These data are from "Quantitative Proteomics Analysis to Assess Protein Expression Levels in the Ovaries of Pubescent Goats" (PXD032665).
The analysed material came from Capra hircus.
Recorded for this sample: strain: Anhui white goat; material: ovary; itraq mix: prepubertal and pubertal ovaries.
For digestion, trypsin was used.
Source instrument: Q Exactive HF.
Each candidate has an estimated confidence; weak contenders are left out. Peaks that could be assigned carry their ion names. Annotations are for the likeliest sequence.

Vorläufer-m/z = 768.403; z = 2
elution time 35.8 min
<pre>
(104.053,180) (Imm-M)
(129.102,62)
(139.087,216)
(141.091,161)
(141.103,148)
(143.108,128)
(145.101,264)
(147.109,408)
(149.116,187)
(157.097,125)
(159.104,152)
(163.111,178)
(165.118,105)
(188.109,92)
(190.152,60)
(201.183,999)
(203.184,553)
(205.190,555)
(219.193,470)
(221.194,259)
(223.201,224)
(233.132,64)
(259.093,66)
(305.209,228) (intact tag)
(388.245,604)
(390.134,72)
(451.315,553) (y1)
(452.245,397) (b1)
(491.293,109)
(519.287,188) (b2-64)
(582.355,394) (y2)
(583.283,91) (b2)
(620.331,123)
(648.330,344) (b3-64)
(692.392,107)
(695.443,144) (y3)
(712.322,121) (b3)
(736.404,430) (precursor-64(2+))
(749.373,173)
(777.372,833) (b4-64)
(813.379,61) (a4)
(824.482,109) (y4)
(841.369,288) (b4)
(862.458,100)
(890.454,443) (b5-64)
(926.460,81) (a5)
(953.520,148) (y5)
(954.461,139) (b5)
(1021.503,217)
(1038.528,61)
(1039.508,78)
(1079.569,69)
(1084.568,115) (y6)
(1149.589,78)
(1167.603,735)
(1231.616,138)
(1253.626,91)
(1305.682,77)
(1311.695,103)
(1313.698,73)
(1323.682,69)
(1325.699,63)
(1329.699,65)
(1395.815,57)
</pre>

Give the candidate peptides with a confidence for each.
[iTRAQ8plex]-M[Oxidation]MEEIMK[iTRAQ8plex] 99%